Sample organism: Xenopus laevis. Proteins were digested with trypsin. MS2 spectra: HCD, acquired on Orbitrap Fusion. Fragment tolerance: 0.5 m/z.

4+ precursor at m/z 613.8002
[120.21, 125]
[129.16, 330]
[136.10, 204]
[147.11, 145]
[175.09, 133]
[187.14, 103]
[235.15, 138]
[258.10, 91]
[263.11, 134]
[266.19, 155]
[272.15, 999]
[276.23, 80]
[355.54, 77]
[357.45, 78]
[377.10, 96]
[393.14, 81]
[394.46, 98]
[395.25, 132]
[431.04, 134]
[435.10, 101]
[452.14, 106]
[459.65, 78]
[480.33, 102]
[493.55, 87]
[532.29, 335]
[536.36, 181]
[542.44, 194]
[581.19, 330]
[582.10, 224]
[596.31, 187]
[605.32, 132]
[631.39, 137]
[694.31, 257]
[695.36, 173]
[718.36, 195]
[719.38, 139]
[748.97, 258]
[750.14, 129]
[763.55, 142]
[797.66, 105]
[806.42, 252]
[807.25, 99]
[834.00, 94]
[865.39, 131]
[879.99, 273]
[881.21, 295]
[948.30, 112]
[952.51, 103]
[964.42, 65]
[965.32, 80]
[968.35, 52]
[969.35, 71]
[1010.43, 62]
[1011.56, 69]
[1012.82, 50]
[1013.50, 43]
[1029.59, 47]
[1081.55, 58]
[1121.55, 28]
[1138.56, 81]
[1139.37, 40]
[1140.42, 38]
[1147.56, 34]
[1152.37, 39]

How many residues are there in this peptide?
20 residues in total.

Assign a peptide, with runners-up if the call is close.
HQEGEIFDTEKEKYSVTQQR (0.99)

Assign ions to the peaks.
Imm-Y (136.10) | y1 (175.09) | b2 (266.19) | b3-H2O (377.10) | b3 (395.25) | b4-NH3 (435.10) | b4 (452.14) | y4 (532.29) | b5 (581.19) | y5 (631.39) | b6 (694.31) | y6 (718.36) | y12(2+) (748.97) | y13(2+) (806.42) | y14(2+) (879.99) | b17(2+) (1011.56) | y17(2+) (1029.59) | y9-NH3 (1121.55) | y9 (1138.56) | y9 13C (1139.37)